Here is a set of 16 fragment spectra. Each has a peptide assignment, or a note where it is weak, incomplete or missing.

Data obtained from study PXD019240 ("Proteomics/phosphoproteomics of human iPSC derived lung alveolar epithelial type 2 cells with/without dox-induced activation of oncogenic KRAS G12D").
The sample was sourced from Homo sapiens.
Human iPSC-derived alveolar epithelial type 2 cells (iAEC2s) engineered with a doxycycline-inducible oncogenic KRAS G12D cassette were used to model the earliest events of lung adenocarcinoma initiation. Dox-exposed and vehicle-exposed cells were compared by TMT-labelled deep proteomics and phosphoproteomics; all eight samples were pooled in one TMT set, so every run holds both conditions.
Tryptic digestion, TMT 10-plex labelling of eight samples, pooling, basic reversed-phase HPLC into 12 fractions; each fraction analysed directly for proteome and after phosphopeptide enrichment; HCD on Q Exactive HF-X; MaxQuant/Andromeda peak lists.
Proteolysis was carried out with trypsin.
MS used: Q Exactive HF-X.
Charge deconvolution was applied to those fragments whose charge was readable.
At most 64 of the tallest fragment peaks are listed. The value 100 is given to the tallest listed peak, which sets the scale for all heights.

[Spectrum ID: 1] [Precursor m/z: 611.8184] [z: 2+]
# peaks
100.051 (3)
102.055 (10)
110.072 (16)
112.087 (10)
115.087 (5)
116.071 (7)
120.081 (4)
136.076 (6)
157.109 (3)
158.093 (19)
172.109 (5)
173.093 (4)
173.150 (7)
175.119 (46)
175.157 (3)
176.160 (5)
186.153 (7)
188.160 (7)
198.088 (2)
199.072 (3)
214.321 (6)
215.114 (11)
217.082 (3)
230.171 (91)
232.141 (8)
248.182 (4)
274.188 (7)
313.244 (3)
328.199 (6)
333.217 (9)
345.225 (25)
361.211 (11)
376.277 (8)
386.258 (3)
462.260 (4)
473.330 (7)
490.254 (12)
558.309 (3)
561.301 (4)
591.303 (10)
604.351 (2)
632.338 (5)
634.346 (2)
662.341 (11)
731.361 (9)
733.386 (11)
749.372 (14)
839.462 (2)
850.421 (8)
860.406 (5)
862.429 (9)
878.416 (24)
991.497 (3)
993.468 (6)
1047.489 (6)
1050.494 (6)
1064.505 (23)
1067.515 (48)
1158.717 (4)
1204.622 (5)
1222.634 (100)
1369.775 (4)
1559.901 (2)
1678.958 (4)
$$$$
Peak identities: {"175.119": "y1 +R", "232.141": "y2 +G", "345.225": "y3 +L", "561.301": "y5 +SE", "632.338": "y6 +A", "733.386": "y7 +T", "862.429": "y8 +E", "361.211": "b1 +(tmt)-M", "490.254": "b2 +E", "591.303": "b3 +T", "662.341": "b4 +A", "749.372": "b5 +S", "878.416": "b6 +E", "991.497": "b7 +L", "157.109": "y1-H2O", "158.093": "y1-NH3", "215.114": "y2-NH3", "328.199": "y3-NH3", "731.361": "b5-H2O", "860.406": "b6-H2O", "333.217": "a1", "462.260": "a2", "634.346": "a4", "850.421": "a6", "1222.634": "parent", "102.055": "imm E", "112.087": "imm R-NH3", "230.171": "whole tag"}
Top hit: (tmt)-METASELGR (confidence 0.99)

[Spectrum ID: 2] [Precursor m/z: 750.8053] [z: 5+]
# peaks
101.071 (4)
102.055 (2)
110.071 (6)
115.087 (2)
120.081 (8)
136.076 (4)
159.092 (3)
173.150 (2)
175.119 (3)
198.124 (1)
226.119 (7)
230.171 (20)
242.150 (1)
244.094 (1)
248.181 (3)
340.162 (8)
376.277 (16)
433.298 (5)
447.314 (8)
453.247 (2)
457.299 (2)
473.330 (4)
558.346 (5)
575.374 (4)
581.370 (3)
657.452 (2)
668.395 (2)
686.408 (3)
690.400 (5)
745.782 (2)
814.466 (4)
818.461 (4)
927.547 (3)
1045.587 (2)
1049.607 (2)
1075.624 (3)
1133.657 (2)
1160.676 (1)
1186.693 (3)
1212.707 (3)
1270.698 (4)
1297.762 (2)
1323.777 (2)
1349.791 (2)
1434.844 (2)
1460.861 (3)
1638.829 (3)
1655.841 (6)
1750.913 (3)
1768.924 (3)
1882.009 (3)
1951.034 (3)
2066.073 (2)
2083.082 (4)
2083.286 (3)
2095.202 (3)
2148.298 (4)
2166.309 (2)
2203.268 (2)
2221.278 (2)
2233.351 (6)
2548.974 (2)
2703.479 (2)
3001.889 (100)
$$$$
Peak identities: {"376.277": "y1 +K(tmt)", "447.314": "y2 +A", "575.374": "y3 +Q", "690.400": "y4 +D", "818.461": "y5 +Q", "1045.587": "y7 +NI", "1270.698": "y9 +PQ", "457.299": "b2 +(tmt)-NL", "558.346": "b3 +T", "686.408": "b4 +Q", "814.466": "b5 +Q", "927.547": "b6 +L", "1655.841": "b12", "1768.924": "b13 +L", "1882.009": "b14 +L", "2083.082": "b16 +SN", "668.395": "b4-H2O", "1750.913": "b13-H2O", "1951.034": "b15-H2O", "2066.073": "b16-NH3", "340.162": "internal-PQN", "453.247": "internal-PQNI", "101.071": "imm Q", "110.071": "imm H", "230.171": "whole tag"}
Top hit: (tmt)-NLTQQLQTTC(cam)HTLLSNIQGVPQNIQDQAK(tmt) (confidence 0.99)

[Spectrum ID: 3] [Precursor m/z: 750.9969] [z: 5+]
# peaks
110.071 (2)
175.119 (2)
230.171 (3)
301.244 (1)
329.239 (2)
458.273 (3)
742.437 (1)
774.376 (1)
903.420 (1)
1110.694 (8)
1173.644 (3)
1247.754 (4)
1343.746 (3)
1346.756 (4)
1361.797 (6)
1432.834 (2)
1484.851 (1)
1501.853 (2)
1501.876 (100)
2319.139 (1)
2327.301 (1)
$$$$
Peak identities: {"175.119": "y1 +R", "458.273": "y4 +SPV", "774.376": "y7 +NSD", "903.420": "y8 +E", "2319.139": "y19", "1110.694": "b6", "1247.754": "b7 +H", "1361.797": "b8 +N", "1432.834": "b9 +A", "2327.301": "b15", "1501.853": "b10-H2O", "110.071": "imm H", "230.171": "whole tag"}
Top hit: (tmt)-TK(tmt)PPLDHNASATDYK(tmt)FSSSIENSDSPVR (confidence 0.90)

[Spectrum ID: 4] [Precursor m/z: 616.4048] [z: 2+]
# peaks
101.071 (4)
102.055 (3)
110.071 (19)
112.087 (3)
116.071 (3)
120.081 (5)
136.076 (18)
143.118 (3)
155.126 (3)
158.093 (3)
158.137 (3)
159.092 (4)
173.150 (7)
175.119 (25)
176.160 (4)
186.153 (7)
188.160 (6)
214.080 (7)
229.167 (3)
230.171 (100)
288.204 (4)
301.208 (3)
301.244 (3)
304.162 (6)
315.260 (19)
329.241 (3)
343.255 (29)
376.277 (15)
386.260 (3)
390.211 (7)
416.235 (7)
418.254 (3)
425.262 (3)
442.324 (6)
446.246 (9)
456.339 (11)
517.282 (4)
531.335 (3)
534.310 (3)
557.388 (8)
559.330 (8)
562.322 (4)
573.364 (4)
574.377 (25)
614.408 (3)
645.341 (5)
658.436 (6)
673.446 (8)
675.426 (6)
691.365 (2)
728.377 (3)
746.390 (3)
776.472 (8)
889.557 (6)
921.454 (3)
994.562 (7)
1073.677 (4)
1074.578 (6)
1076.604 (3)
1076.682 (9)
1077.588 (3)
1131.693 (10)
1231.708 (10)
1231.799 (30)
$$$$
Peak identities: {"376.277": "y1 +K(tmt)", "574.377": "y3 +PT", "675.426": "y4 +T", "776.472": "y5 +T", "889.557": "y6 +I", "343.255": "b1 +(tmt)-I", "456.339": "b2 +I", "557.388": "b3 +T", "658.436": "b4 +T", "315.260": "a1", "1231.799": "parent", "230.171": "whole tag"}
Top hit: (tmt)-IITTPTK(tmt) (confidence 0.95)

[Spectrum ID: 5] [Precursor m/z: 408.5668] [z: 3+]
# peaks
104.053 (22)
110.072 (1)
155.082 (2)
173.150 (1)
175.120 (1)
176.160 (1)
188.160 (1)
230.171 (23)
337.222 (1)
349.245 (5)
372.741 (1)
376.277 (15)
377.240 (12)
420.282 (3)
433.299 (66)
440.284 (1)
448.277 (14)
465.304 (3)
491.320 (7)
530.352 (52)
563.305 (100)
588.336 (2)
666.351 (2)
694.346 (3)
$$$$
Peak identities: {"376.277": "y1 +K(tmt)", "433.299": "y2 +G", "530.352": "y3 +P", "377.240": "b1 +(tmt)-F", "448.277": "b2 +A", "563.305": "b3 +D", "694.346": "b4 +M", "349.245": "a1", "420.282": "a2", "666.351": "a4", "155.082": "internal-PG", "104.053": "imm M", "230.171": "whole tag"}
Top hit: (tmt)-FADMPGK(tmt) (confidence 0.98)

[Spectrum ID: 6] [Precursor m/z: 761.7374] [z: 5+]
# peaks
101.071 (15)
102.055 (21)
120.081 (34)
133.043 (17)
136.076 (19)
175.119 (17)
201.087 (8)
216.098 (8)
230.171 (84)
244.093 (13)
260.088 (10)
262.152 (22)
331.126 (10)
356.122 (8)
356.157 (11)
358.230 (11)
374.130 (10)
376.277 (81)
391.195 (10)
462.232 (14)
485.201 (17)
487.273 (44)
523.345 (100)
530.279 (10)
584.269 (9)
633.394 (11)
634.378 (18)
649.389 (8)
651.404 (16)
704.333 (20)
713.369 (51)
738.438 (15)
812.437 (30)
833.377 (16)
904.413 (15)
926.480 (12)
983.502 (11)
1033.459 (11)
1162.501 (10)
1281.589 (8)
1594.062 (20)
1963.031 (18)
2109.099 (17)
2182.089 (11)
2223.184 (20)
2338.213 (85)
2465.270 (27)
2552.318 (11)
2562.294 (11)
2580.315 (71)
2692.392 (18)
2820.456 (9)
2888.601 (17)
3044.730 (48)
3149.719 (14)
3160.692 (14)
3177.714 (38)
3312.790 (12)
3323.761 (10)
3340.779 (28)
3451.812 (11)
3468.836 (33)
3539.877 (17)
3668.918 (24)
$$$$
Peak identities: {"175.119": "y1 +R", "262.152": "y2 +S", "391.195": "y3 +E", "462.232": "y4 +A", "704.333": "y6 +NQ", "833.377": "y7 +E", "904.413": "y8 +A", "1033.459": "y9 +E", "1162.501": "y10 +E", "358.230": "b1 +(tmt)-Q", "487.273": "b2 +E", "713.369": "b4 +PE", "812.437": "b5 +V", "926.480": "b6 +N", "983.502": "b7 +G", "1281.589": "b11-H2O", "244.093": "internal-GDA", "260.088": "internal-SGD", "331.126": "internal-SEN", "356.157": "internal-PSGN", "485.201": "internal-PSGNE", "584.269": "internal-PSGNEV", "101.071": "imm Q", "102.055": "imm E", "230.171": "whole tag"}
Top hit: (tmt)-QEPEVNGGSGDAVPSGNEVSENMEEEAENQAESR (confidence 0.90)

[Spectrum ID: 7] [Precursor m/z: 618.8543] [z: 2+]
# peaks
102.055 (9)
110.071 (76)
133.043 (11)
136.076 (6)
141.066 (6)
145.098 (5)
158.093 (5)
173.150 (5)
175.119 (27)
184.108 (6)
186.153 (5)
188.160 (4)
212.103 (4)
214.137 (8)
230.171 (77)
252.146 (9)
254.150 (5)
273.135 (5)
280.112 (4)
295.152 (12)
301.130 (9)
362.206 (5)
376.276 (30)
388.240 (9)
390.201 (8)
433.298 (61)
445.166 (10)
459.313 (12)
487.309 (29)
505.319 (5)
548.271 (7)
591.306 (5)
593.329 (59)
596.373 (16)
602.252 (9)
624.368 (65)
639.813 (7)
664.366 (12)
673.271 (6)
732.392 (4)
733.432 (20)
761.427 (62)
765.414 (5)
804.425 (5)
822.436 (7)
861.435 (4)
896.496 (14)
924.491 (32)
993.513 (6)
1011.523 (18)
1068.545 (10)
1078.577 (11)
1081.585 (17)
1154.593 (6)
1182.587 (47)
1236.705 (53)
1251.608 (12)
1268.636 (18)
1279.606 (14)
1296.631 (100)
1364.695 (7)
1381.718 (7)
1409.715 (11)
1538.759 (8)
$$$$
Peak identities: {"376.276": "y1 +K(tmt)", "505.319": "y2 +E", "390.201": "b1 +(tmt)-C(cam)", "548.271": "b3 +AS", "732.392": "b5 +AL", "861.435": "b6 +E", "487.309": "y2-H2O", "362.206": "a1", "1236.705": "parent", "102.055": "imm E", "133.043": "imm C(cam)", "230.171": "whole tag"}
Top hit: (tmt)-C(cam)ASALEK(tmt) (confidence 0.80); (tmt)-M(ox)GNAIEK(tmt) (confidence 0.10)
Different peptides fit this precursor.

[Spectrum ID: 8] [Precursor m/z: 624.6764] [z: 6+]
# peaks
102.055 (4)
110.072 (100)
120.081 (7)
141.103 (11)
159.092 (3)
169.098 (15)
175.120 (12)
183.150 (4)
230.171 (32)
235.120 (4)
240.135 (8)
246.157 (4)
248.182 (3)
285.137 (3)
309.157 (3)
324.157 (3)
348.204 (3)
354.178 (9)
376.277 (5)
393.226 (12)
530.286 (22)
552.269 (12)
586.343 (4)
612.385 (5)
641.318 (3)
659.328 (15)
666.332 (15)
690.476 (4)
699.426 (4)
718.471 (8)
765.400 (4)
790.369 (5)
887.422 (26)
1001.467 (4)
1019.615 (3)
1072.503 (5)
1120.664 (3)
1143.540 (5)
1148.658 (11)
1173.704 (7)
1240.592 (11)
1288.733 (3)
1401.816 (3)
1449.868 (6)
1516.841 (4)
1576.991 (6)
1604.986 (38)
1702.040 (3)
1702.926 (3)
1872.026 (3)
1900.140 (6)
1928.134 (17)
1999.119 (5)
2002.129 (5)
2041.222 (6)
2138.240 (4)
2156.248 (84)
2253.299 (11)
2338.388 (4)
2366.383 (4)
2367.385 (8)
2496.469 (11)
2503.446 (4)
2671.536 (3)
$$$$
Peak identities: {"175.120": "y1 +R", "246.157": "y2 +A", "393.226": "y3 +F", "530.286": "y4 +H", "659.328": "y5 +E", "790.369": "y6 +M", "887.422": "y7 +P", "1001.467": "y8 +N", "1072.503": "y9 +A", "1143.540": "y10 +A", "1240.592": "y11 +P", "718.471": "b2 +(tmt)-MK(tmt)", "1019.615": "b5 +PGF", "1148.658": "b6 +E", "1604.986": "b8 +VK(tmt)", "1702.040": "b9 +P", "1928.134": "b11 +PE", "2041.222": "b12 +L", "2156.248": "b13 +D", "2253.299": "b14 +P", "2366.383": "b15 +L", "2503.446": "b16 +H", "2671.536": "b18 +PA", "641.318": "y5-H2O", "2138.240": "b13-H2O", "690.476": "a2", "1120.664": "a6", "1576.991": "a8", "1900.140": "a11", "2338.388": "a15", "1872.026": "parent++", "141.103": "internal-PA-CO", "169.098": "internal-PA", "235.120": "internal-HP", "240.135": "internal-PAA", "285.137": "internal-HF", "324.157": "internal-PPE", "348.204": "internal-PLH", "354.178": "internal-PAAN", "552.269": "internal-PPELD", "102.055": "imm E", "110.072": "imm H", "120.081": "imm F", "230.171": "whole tag", "2367.385": "b15 isotope"}
Top hit: (tmt)-MK(tmt)PGFEVK(tmt)PPELDPLHPAANPMEHFAR (confidence 0.99)

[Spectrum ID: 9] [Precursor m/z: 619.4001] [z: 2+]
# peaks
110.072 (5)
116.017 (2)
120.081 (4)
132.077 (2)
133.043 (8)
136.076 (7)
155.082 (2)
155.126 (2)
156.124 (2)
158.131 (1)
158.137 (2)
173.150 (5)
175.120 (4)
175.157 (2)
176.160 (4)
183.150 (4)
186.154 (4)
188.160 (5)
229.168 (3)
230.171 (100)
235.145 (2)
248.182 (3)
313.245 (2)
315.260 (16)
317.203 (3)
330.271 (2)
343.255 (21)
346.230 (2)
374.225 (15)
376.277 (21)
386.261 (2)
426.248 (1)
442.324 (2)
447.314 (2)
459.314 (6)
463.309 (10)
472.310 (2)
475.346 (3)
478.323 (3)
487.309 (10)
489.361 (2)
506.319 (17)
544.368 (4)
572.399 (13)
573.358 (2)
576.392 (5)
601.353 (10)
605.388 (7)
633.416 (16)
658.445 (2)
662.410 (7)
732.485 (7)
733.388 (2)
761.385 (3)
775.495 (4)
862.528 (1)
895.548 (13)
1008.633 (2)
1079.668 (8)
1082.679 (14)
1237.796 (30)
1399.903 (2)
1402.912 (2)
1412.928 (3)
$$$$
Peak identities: {"376.277": "y1 +K(tmt)", "463.309": "y2 +S", "576.392": "y3 +L", "633.416": "y4 +G", "732.485": "y5 +V", "895.548": "y6 +Y", "343.255": "b1 +(tmt)-I", "506.319": "b2 +Y", "605.388": "b3 +V", "662.410": "b4 +G", "775.495": "b5 +L", "862.528": "b6 +S", "315.260": "a1", "478.323": "a2", "1237.796": "parent", "136.076": "imm Y", "230.171": "whole tag"}
Top hit: (tmt)-IYVGLSK(tmt) (confidence 0.99)

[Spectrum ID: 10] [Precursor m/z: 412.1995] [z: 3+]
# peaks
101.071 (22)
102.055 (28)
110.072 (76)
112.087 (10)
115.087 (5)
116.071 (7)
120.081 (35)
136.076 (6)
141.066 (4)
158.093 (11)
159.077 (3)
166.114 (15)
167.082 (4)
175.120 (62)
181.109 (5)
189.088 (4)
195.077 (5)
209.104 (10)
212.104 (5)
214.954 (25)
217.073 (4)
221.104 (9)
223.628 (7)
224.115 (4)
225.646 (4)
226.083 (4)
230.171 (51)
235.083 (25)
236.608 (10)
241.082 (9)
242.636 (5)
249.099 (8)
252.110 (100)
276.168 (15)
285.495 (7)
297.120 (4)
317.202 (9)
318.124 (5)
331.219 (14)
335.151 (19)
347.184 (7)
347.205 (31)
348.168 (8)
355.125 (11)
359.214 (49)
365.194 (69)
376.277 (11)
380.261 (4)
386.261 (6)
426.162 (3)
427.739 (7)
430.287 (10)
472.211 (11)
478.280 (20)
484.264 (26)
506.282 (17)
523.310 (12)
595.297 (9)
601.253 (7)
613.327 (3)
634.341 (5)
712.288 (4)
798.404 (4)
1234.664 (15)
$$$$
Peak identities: {"175.120": "y1 +R", "335.151": "y2 +C(cam)", "472.211": "y3 +H", "236.608": "y3++", "601.253": "y4 +E", "359.214": "b1 +(tmt)-E", "506.282": "b2 +F", "634.341": "b3 +Q", "158.093": "y1-NH3", "318.124": "y2-NH3", "712.288": "y5-NH3", "331.219": "a1", "101.071": "imm Q", "102.055": "imm E", "110.072": "imm H", "112.087": "imm R-NH3", "120.081": "imm F", "230.171": "whole tag"}
Top hit: (tmt)-EFQEHC(cam)R (confidence 0.99)

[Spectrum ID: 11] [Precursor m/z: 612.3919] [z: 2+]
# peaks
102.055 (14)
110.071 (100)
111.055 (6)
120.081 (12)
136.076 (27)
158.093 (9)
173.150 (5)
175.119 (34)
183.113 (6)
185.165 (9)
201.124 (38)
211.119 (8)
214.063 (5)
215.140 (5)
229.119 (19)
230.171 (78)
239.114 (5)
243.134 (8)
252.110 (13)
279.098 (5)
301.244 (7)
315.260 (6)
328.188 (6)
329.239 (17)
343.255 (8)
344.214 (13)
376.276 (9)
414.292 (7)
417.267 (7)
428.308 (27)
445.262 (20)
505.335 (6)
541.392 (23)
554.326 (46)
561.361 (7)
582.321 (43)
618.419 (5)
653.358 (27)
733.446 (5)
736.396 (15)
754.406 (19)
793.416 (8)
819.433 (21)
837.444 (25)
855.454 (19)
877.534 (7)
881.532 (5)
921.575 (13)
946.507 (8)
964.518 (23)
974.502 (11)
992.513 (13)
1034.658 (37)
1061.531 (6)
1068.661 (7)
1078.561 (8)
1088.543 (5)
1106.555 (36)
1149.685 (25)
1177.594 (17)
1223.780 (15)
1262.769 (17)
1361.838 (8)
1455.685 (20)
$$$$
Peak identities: {"376.276": "y1 +K(tmt)", "881.532": "y6", "343.255": "b1 +(tmt)-L", "414.292": "b2 +A", "561.361": "b3 +F", "315.260": "a1", "1223.780": "parent", "120.081": "imm F", "230.171": "whole tag"}
Top hit: (tmt)-LAFLSSK(tmt) (confidence 0.85)

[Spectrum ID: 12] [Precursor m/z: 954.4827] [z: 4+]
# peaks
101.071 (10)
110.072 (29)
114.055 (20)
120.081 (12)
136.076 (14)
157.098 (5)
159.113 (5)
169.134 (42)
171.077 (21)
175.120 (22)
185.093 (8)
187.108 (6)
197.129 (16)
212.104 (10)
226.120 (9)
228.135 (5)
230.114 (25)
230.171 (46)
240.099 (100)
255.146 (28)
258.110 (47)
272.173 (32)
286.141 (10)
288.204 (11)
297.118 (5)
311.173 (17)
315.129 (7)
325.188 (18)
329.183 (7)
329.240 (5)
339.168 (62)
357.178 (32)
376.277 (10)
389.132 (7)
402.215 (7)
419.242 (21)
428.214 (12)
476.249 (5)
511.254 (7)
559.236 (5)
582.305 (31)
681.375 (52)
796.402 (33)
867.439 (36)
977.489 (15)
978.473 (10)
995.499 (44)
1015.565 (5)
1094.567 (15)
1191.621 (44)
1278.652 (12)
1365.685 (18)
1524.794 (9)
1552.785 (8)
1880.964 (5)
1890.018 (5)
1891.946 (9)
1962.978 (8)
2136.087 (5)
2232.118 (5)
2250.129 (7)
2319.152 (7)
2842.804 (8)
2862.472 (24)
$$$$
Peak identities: {"175.120": "y1 +R", "272.173": "y2 +P", "419.242": "y3 +F", "582.305": "y4 +Y", "681.375": "y5 +V", "796.402": "y6 +D", "867.439": "y7 +A", "995.499": "y8 +Q", "1094.567": "y9 +V", "1191.621": "y10 +P", "1278.652": "y11 +S", "1365.685": "y12 +S", "114.055": "b1 +(ac)-A", "171.077": "b2 +G", "258.110": "b3 +S", "357.178": "b4 +V", "428.214": "b5 +A", "2136.087": "b19", "2250.129": "b20 +N", "255.146": "y2-NH3", "402.215": "y3-NH3", "977.489": "y8-H2O", "978.473": "y8-NH3", "240.099": "b3-H2O", "339.168": "b4-H2O", "1891.946": "b17-NH3", "2232.118": "b20-H2O", "2319.152": "b21-H2O", "230.114": "a3", "329.183": "a4", "157.098": "internal-SP-CO", "159.113": "internal-SV-CO", "169.134": "internal-PV-CO", "185.093": "internal-SP", "187.108": "internal-SV", "197.129": "internal-PV", "228.135": "internal-LN", "286.141": "internal-VAD", "315.129": "internal-QAD", "325.188": "internal-PVQ", "389.132": "internal-ADSD", "511.254": "internal-PVQAD", "101.071": "imm Q", "110.072": "imm H", "120.081": "imm F", "136.076": "imm Y", "230.171": "whole tag"}
Top hit: (ac)-AGSVADSDAVVK(tmt)LDDGHLNNSLSSPVQADVYFPR (confidence 0.99)

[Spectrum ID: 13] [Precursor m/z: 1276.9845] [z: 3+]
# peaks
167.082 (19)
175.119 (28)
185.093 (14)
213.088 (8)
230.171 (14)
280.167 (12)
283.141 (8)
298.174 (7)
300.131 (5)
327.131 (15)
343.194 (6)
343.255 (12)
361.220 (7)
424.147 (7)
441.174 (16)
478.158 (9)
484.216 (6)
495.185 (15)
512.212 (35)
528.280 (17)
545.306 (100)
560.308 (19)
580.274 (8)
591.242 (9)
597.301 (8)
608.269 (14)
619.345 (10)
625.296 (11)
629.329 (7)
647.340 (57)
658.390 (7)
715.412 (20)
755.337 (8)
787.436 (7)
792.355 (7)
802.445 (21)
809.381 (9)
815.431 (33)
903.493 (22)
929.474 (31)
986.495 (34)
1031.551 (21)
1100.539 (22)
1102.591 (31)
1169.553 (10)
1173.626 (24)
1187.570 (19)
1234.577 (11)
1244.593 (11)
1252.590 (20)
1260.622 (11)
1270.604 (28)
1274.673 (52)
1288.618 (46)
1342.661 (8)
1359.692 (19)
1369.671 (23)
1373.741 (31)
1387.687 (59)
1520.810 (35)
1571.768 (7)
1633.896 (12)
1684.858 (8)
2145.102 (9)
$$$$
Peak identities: {"175.119": "y1 +R", "361.220": "y3 +SV", "545.306": "y5 +PS", "658.390": "y6 +L", "715.412": "y7 +G", "802.445": "y8 +S", "903.493": "y9 +T", "1031.551": "y10 +Q", "1102.591": "y11 +A", "1173.626": "y12 +A", "1274.673": "y13 +T", "1373.741": "y14 +V", "1520.810": "y15 +F", "1633.896": "y16 +L", "2145.102": "y21", "343.255": "b1 +(tmt)-L", "560.308": "b3 +GC(cam)", "647.340": "b4 +S", "815.431": "b6 +PA", "929.474": "b7 +N", "986.495": "b8 +G", "1100.539": "b9 +N", "1187.570": "b10 +S", "1288.618": "b11 +T", "1387.687": "b12 +V", "1571.768": "b14 +PS", "1684.858": "b15 +L", "528.280": "y5-NH3", "629.329": "b4-H2O", "1169.553": "b10-H2O", "1270.604": "b11-H2O", "1369.671": "b12-H2O", "619.345": "a4", "787.436": "a6", "1260.622": "a11", "1359.692": "a12", "167.082": "internal-SP-H2O", "185.093": "internal-SP", "213.088": "internal-PD", "280.167": "internal-TVP-H2O", "283.141": "internal-PAN", "298.174": "internal-TVP", "300.131": "internal-NNA", "327.131": "internal-PDN", "441.174": "internal-PDNN", "512.212": "internal-PDNNA", "625.296": "internal-PDNNAL", "230.171": "whole tag"}
Top hit: (tmt)-LGC(cam)SPANGNSTVPSLPDNNALFVTAAQTSGLPSSVR (confidence 0.99)

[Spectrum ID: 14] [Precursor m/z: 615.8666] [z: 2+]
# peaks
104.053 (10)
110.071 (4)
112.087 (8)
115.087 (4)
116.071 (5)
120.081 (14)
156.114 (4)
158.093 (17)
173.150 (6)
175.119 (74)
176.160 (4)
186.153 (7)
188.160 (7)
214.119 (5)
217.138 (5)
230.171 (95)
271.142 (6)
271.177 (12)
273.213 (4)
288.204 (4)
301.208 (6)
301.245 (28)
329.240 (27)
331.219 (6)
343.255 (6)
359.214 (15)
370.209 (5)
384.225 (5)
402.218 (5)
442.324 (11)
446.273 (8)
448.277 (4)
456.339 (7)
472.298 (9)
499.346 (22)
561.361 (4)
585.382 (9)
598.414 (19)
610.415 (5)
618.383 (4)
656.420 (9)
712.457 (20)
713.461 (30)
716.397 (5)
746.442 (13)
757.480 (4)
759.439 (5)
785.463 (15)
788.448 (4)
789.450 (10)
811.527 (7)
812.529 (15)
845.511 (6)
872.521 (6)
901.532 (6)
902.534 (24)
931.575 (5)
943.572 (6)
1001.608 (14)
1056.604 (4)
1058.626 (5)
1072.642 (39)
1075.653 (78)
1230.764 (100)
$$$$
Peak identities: {"175.119": "y1 +R", "446.273": "y4 +LTG", "759.439": "y7 +LAE", "872.521": "y8 +I", "359.214": "b1 +(tmt)-E", "472.298": "b2 +I", "585.382": "b3 +L", "656.420": "b4 +A", "785.463": "b5 +E", "158.093": "y1-NH3", "331.219": "a1", "112.087": "imm R-NH3", "230.171": "whole tag"}
Top hit: (tmt)-EILAELTGR (confidence 0.99)

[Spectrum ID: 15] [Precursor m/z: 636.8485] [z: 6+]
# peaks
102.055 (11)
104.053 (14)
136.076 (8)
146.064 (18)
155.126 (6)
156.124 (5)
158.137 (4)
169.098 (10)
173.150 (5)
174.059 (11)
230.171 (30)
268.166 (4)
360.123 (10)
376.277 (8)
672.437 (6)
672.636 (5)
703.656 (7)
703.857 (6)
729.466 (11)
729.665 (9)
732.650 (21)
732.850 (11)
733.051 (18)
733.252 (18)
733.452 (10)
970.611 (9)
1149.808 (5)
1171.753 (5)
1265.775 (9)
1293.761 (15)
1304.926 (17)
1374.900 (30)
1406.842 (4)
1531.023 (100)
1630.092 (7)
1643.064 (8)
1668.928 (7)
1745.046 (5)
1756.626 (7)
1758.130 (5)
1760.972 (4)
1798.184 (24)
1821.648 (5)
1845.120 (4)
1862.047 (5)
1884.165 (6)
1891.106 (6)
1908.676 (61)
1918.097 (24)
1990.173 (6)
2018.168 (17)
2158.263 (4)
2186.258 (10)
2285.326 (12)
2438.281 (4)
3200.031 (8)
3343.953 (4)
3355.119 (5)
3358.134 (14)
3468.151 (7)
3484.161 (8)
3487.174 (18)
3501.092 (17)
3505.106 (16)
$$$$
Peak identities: {"1668.928": "y13", "970.611": "b5", "1293.761": "b8 +PPE", "1406.842": "b9 +I", "102.055": "imm E", "136.076": "imm Y", "230.171": "whole tag"}
Top hit: (tmt)-K(tmt)TPQGPPEIYSDTQFPSLQSTAK(tmt)HVESR (confidence 0.60)

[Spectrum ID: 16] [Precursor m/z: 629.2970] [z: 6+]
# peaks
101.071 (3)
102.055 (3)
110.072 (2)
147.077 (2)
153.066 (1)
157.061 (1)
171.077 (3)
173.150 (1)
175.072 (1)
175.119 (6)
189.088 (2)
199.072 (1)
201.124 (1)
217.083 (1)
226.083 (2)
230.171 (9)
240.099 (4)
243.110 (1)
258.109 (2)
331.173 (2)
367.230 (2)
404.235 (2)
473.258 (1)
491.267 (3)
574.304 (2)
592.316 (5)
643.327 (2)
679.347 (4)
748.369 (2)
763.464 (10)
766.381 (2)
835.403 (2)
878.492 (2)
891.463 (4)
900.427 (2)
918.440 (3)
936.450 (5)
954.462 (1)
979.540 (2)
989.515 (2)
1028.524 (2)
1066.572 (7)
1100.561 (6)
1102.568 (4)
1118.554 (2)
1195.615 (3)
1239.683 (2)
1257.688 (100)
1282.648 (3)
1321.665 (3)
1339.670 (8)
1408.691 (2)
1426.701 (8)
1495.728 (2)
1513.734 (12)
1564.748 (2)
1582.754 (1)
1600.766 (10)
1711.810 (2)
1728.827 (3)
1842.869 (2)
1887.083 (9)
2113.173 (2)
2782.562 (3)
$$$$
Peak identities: {"175.119": "y1 +R", "763.464": "y5", "878.492": "y6 +D", "979.540": "y7 +T", "1066.572": "y8 +S", "1195.615": "y9 +E", "1282.648": "y10 +S", "1339.670": "y11 +G", "1426.701": "y12 +S", "1513.734": "y13 +S", "1600.766": "y14 +S", "1728.827": "y15 +Q", "1842.869": "y16 +N", "404.235": "b2 +(tmt)-SS", "491.267": "b3 +S", "592.316": "b4 +T", "679.347": "b5 +S", "766.381": "b6 +S", "954.462": "b8 +ST", "331.173": "y3-H2O", "1321.665": "y11-H2O", "1408.691": "y12-H2O", "1495.728": "y13-H2O", "1582.754": "y14-H2O", "473.258": "b3-H2O", "574.304": "b4-H2O", "748.369": "b6-H2O", "835.403": "b7-H2O", "936.450": "b8-H2O", "101.071": "imm Q", "102.055": "imm E", "230.171": "whole tag"}
Top hit: (tmt)-SSSTSSSTVTSSAGSEQQNQSSSGSESTDK(tmt)GSSR (confidence 0.99)